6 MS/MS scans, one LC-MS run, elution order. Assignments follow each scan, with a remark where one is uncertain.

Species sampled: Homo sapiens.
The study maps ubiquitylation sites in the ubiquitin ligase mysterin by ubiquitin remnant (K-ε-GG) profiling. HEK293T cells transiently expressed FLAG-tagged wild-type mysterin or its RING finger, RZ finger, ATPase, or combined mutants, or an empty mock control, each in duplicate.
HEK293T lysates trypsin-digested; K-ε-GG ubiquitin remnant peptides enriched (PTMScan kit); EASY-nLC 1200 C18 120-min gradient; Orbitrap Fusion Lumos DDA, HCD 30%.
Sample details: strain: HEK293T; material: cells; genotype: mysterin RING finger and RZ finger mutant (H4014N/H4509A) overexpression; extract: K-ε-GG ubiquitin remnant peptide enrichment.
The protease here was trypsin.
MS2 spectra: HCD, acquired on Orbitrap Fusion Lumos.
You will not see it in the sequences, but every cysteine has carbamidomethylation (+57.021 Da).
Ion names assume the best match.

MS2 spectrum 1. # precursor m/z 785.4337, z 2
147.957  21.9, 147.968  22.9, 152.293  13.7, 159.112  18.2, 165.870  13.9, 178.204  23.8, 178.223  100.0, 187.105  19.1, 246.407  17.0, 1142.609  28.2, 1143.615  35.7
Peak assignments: 1142.61 is y9, 187.11 is b2, 159.11 is a2, 1143.62 is y9 13C
Peptide matches:
1. SVLQPSQQK[GG]LAEK: tentative, 50%
2. SVLQPSQQKLAEK[GG]: doubtful, 10%
The peaks do not settle the modification site.

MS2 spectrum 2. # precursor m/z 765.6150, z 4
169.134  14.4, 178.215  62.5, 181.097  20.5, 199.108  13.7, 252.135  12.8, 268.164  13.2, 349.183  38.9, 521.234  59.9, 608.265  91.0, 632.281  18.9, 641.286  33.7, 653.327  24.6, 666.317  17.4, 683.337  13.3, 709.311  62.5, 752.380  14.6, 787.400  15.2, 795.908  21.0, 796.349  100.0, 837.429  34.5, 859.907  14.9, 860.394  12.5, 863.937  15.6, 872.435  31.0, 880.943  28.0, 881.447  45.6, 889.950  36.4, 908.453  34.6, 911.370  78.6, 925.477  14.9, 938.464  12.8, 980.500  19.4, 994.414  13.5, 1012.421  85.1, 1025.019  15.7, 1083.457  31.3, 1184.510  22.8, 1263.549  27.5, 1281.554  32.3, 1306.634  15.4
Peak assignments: 349.18 is y3, 521.23 is y5, 608.27 is y6, 709.31 is y7, 796.35 is y8, 911.37 is y9, 1012.42 is y10, 1083.46 is y11, 1184.51 is y12, 1281.55 is y13, 641.29 is y13^2, 683.34 is b6, 925.48 is b7, 795.91 is b14^2, 889.95 is b16^2, 938.46 is b17^2, 994.41 is y10-H2O, 1263.55 is y13-H2O, 632.28 is y13-H2O^2, 859.91 is y18-H2O^2, 860.39 is y18-NH3^2, 666.32 is b6-NH3, 908.45 is b7-NH3, 1306.63 is b11-NH3, 653.33 is b11-H2O^2, 787.40 is b14-NH3^2, 837.43 is b15-H2O^2, 880.94 is b16-H2O^2, 881.45 is b16-NH3^2, 980.50 is b18-NH3^2, 181.10 is int. TP-H2O, 199.11 is int. TP, 268.16 is int. PVA
Peptide matches:
1. QEKPAEK[GG]PAETPVATSPTATDSTSGDSSR: fairly confident, 90%
Precursor mass error: -0.6 ppm | Bonds covered: 13 of 28 | From protein: UV excision repair protein RAD23 homolog B (RAD23B, P54727) | Stretches of unproven order: Q1-E6, P8-A14, T15-S16, G25-D26, S27-R29

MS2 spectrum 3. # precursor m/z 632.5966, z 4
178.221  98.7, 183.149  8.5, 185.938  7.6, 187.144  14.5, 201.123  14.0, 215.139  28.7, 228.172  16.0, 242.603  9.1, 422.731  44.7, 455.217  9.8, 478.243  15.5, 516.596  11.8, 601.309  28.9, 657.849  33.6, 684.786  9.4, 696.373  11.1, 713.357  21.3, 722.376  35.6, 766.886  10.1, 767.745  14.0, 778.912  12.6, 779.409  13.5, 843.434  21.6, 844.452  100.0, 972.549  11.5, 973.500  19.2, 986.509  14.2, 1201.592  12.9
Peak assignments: 844.45 is y7, 422.73 is y7^2, 973.50 is y8, 1201.59 is y10, 601.31 is y10^2, 657.85 is y11^2, 722.38 is y12^2, 778.91 is y13^2, 843.43 is y14^2, 228.17 is b2, 478.24 is y8-H2O^2, 713.36 is y12-H2O^2, 187.14 is int. TL-CO, 215.14 is int. TL, 455.22 is int. DIEP, 779.41 is y13^2 13C
Peptide matches:
1. VKTLTGK[GG]EIEIDIEPTDKVER: leaning, 65%
2. VK[GG]TLTGKEIEIDIEPTDKVER: doubtful, 25%
The peaks do not settle the modification site.
From protein: Ubiquitin-like protein NEDD8 (NEDD8, Q15843)

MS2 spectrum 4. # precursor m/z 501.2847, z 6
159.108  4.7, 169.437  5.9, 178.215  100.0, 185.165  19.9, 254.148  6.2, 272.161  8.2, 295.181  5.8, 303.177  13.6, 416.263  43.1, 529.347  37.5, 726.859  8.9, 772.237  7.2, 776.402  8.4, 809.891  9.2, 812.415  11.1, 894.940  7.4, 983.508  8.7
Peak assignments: 303.18 is y2, 416.26 is y3, 529.35 is y4, 185.17 is a2, 254.15 is int. LGT-H2O, 272.16 is int. LGT
Peptide matches:
1. VLGTLAAVFVSHLHADHHTGLPSILLQR: tentative, 60%

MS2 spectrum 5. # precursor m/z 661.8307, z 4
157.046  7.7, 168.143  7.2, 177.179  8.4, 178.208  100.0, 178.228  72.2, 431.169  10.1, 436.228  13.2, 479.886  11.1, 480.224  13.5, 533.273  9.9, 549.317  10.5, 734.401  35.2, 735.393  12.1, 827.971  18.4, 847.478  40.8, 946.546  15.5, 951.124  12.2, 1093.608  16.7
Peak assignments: 436.23 is y3, 549.32 is y4, 734.40 is y6, 847.48 is y7, 946.55 is y8, 1093.61 is y9, 827.97 is y14^2
Peptide matches:
1. NPDMEKDCPTIIHFVLANINFR: fairly confident, 90%
Precursor mass error: -0.0 ppm | Bonds covered: 7 of 21 | From protein: Cytosolic phospholipase A2 (PLA2G4A, P47712) | Stretches of unproven order: N1-C8, P9-H13, A17-N18, N20-R22

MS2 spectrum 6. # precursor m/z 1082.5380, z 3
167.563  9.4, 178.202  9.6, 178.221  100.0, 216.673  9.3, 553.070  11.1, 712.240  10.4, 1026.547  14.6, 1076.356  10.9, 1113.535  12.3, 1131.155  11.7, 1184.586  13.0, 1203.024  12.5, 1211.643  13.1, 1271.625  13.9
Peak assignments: 1113.54 is y10, 1184.59 is y11, 1271.63 is y12, 1026.55 is b8, 1211.64 is b10
Peptide matches:
1. LK[GG]SENQVLGQYIENLMSASSVFQTTDTK: tentative, 60%